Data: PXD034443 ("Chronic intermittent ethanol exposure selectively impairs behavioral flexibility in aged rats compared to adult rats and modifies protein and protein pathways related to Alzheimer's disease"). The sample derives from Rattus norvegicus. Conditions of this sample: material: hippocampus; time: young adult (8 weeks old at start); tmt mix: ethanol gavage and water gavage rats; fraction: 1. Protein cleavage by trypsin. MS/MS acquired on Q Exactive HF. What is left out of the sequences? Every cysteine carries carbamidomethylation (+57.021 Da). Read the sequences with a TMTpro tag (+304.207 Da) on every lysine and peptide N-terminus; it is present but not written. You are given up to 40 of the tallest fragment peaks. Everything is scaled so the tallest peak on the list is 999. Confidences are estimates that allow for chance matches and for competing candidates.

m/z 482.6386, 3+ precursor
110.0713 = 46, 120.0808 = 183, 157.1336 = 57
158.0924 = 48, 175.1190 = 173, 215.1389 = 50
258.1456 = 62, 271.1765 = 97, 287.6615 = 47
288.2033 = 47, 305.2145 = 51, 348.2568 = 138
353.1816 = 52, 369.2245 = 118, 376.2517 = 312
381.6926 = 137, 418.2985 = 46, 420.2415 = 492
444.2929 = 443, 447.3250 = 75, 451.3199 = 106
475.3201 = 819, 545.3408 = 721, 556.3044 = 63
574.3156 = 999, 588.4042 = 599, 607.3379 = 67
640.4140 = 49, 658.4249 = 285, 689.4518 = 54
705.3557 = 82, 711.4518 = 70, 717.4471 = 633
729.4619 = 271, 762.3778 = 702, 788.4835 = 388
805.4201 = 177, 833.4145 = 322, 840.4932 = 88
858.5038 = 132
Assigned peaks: y(1)+ = 175.1190 | y(2)+ = 288.2033 | y(4)+ = 444.2929 | y(5)+ = 545.3408 | y(6)+ = 658.4249 | y(7)+ = 729.4619 | y(8)+ = 858.5038 | b(1)+ = 376.2517 | b(2)+ = 475.3201 | b(3)+ = 588.4042 | b(4)+ = 717.4471 | b(5)+ = 788.4835 | y(1)-NH3+ = 158.0924 | y(2)-NH3+ = 271.1765 | y(6)-H2O+ = 640.4140 | y(7)-H2O+ = 711.4518 | y(8)-H2O+ = 840.4932 | a(1)+ = 348.2568 | a(2)+ = 447.3250 | a(4)+ = 689.4518 | LT internal = 215.1389 | TGV internal = 258.1456 | cleaved tag = 305.2145
Top hit: AVLEALTGVLR
Match confidence: 99%
Formula: C59[13C]7H117N15[15N]2O18
Calculated monoisotopic mass: 1444.8938 Da
Precursor mass error: +0.1 ppm
Explained intensity: 60%
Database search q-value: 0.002
Precursor neutral mass: 1444.894 Da
Termini: one end was not made by the enzyme
Order taken from the database: G8-V9